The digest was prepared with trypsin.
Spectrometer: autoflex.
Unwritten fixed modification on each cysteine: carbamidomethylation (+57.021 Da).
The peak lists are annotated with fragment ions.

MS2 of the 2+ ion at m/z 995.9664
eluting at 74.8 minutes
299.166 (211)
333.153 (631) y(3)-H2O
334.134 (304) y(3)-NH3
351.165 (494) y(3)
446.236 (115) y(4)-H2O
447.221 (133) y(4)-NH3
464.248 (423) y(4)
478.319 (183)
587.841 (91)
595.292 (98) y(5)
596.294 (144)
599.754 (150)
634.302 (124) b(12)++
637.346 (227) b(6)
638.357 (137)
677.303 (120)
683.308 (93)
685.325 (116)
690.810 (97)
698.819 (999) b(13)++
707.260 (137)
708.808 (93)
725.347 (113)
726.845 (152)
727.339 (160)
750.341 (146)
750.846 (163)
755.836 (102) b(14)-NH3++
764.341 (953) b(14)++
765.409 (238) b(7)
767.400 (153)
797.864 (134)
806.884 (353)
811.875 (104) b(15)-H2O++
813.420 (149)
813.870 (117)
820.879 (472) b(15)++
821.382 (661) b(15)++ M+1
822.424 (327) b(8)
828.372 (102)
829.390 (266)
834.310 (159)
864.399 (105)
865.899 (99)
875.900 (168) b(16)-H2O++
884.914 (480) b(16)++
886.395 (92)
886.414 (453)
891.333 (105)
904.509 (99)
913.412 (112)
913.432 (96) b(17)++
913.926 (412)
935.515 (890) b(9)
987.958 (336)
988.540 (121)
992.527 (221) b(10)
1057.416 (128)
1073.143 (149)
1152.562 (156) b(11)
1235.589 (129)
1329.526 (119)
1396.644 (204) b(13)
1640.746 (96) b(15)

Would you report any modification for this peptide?
No.

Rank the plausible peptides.
- VVGIHMQGLGCDEMLQGF, 99%

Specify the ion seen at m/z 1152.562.
The ion b(11) gives the peak at m/z 1152.562; it corresponds to the first 11 residues (VVGIHMQGLGC), charge 1+.

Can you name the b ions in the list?
b6, b7, b8, b9, b10, b11, b12, b13, b14, b15, b16 and b17.

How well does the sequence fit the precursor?
By calculation the m/z is 995.9628, which means an error of +3.6 ppm.

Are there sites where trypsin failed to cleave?
No.